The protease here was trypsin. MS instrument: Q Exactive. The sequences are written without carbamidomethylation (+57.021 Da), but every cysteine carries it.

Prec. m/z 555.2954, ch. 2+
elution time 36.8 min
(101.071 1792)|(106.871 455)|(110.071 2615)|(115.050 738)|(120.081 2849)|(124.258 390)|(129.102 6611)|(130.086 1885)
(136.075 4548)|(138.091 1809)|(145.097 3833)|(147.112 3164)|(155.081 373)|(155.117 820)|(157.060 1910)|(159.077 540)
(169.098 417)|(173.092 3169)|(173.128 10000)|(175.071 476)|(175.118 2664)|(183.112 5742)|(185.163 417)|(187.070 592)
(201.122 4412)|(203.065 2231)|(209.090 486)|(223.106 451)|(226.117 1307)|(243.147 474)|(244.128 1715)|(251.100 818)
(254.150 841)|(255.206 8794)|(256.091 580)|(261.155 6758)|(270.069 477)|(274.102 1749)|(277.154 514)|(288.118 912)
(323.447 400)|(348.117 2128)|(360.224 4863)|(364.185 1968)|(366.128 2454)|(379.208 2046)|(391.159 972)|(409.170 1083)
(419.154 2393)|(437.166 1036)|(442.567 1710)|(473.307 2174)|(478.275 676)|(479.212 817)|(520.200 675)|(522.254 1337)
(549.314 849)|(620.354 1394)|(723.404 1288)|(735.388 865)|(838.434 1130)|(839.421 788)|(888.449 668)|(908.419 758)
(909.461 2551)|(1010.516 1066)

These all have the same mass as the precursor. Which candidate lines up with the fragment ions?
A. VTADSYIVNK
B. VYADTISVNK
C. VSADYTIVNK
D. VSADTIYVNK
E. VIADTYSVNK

A fits best. Tally of matched b and y ions: 9 for A, 4 for B, 5 for C, 4 for D and 4 for E.

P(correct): 0.99
Assignments:
147.112,y1
261.155,y2
360.224,y3
473.307,y4
723.404,y6
838.434,y7
909.461,y8
1010.516,y9
201.122,b2
129.102,y1-H2O
130.086,y1-NH3
243.147,y2-H2O
244.128,y2-NH3
183.112,b2-H2O
254.150,b3-H2O
173.128,a2
145.097,internal TA-CO
155.081,internal TA-H2O
159.077,internal AD-CO
173.092,internal TA
187.070,internal AD
223.106,internal SY-CO
251.100,internal SY
256.091,internal ADS-H2O
274.102,internal ADS
277.154,internal YI
288.118,internal TAD
348.117,internal DSY-H2O
364.185,internal SYI
366.128,internal DSY
437.166,internal ADSY
479.212,internal DSYI
136.075,Y immonium
Further peaks fit a co-eluting peptide: SDGDDAAVGFR, 2+, precursor 555.25. Ions: y1 175.118, b2 203.065, y3 379.208, y4 478.275, y5 549.314, y6 620.354